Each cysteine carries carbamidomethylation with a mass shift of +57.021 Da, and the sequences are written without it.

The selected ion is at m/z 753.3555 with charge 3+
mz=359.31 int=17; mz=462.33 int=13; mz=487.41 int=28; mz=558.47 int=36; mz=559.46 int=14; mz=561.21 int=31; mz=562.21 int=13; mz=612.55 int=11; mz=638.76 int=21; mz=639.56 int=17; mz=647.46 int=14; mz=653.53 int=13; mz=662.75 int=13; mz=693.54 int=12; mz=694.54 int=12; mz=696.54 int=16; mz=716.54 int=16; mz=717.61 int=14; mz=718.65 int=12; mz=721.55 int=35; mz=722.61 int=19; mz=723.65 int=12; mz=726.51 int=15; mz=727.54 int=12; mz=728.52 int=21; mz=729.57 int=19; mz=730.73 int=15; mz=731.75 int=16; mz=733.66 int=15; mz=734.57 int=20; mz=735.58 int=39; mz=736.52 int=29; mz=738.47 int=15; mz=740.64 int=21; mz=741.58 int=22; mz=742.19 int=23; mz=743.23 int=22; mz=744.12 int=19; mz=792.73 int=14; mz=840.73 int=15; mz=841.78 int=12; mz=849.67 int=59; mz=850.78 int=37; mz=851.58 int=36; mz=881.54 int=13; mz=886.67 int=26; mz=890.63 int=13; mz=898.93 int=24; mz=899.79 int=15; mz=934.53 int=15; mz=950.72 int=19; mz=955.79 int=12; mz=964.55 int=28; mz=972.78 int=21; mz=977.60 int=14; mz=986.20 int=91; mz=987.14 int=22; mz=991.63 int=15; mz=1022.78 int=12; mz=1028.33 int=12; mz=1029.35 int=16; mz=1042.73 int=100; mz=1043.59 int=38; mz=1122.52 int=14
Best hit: YNAIVNQMGMTADQYAQALR
Estimated probability: 95%
Precursor error: -7.7 ppm | Bond coverage: 14 of 19 | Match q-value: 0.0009 | Precursor neutral mass: 2257.045 Da | Order taken from the database: Y1-A3, V5-N6, G9-M10, D13-Q14
Fragment assignments:
mz,ion
359.31,y3
462.33,b4
487.41,y4
558.47,y5
559.46,y5 isotope
612.55,b11++
647.46,a6
696.54,b13-H2O++
721.55,y6
722.61,y6 isotope
728.52,y13++
792.73,y14++
849.67,y15++ or y7
886.67,b16++
934.53,b8
950.72,b17++
955.79,y17++
964.55,y8
986.20,b18++
1042.73,b19++
1122.52,b10

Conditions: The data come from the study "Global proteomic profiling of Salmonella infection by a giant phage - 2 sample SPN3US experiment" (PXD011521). Protein digestion was performed with trypsin. Analysis was carried out on LTQ Orbitrap Velos. MS2 resolution: low (0.5 m/z tolerance).